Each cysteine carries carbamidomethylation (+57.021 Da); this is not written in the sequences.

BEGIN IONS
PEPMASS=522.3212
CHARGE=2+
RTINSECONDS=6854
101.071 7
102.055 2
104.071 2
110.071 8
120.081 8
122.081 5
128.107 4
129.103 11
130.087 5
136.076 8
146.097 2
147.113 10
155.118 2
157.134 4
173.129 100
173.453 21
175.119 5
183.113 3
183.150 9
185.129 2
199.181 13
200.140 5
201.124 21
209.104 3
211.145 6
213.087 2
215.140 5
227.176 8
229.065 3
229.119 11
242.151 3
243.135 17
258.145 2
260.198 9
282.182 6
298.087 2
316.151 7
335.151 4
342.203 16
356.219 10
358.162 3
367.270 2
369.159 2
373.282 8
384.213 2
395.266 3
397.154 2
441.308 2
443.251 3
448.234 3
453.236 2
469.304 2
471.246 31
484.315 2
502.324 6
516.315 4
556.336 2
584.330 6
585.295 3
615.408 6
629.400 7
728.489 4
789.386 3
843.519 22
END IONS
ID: TVDILEILK
Probability: 99%
PTMs: none
Matched intensity: 66%
Backbone bonds with an ion: 7 of 8
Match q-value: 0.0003
Precursor neutral mass: 1042.628 Da
Order not shown by the fragments: T1-V2
Annotated peaks:
147.11	y1
260.20	y2
373.28	y3
502.32	y4
615.41	y5
728.49	y6
843.52	y7
201.12	b2
316.15	b3
129.10	y1-H2O
130.09	y1-NH3
484.32	y4-H2O
183.11	b2-H2O
173.13	a2
199.18	internal-IL-CO
215.14	internal-LE-CO
227.18	internal-IL
229.12	internal-DI
243.14	internal-LE
342.20	internal-DIL
356.22	internal-ILE
469.30	internal-ILEI
471.25	internal-DILE
102.06	imm. E

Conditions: The material is from Fusobacterium nucleatum subsp. nucleatum ATCC 23726. The sample: strain: ATCC 23726; material: cells; genome: NZ_CP028109.1. Digestion protease: trypsin. These are HCD spectra acquired on Orbitrap Fusion.